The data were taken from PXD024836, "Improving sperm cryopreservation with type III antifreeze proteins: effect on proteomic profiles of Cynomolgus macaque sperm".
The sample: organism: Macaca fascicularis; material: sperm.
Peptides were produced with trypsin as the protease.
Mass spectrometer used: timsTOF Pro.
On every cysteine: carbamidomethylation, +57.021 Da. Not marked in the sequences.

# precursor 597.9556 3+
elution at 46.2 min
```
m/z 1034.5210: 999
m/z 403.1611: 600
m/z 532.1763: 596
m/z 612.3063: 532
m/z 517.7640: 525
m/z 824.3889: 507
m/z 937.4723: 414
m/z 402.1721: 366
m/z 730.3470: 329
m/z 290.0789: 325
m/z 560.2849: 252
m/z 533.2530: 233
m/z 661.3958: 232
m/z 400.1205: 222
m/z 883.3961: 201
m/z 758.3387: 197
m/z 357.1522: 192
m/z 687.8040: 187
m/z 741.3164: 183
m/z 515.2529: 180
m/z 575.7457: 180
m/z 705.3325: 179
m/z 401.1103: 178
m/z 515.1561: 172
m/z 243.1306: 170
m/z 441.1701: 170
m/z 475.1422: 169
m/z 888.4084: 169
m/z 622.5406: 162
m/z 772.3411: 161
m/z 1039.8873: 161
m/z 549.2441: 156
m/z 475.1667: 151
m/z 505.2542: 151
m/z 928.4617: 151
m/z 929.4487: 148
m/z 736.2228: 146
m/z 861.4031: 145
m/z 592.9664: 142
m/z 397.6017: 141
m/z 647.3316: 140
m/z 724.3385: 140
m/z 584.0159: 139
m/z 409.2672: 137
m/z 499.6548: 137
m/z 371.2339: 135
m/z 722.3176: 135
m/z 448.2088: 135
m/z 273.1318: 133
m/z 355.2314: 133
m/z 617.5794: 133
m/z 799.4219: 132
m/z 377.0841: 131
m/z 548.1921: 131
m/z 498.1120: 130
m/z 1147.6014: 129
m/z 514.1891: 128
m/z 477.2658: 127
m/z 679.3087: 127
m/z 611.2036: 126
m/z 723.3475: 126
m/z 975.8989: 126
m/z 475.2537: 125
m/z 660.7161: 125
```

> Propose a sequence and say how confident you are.
NQCELLPLTYHFEK (confidence 0.99)

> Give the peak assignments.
{"y8+": 1034.5210, "int CEL": 403.1611, "b4+": 532.1763, "int PLTYH": 612.3063, "y8++": 517.7640, "y6+": 824.3889, "y7+": 937.4723, "int TYH": 402.1721, "a6+": 730.3470, "y4+": 560.2849, "b6+": 758.3387, "b6-NH3+": 741.3164, "int LTYH": 515.2529, "y5-H2O+": 705.3325, "b4-NH3+": 515.1561, "int TYHF": 549.2441, "y9+": 1147.6014, "y5+": 723.3475, "int PLTY": 475.2537}

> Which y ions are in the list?
y4, y5, y6, y7, y8 and y9.

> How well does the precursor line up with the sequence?
Using the theoretical m/z of 597.9627, one obtains an error of -11.8 ppm.

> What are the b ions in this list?
b4 and b6.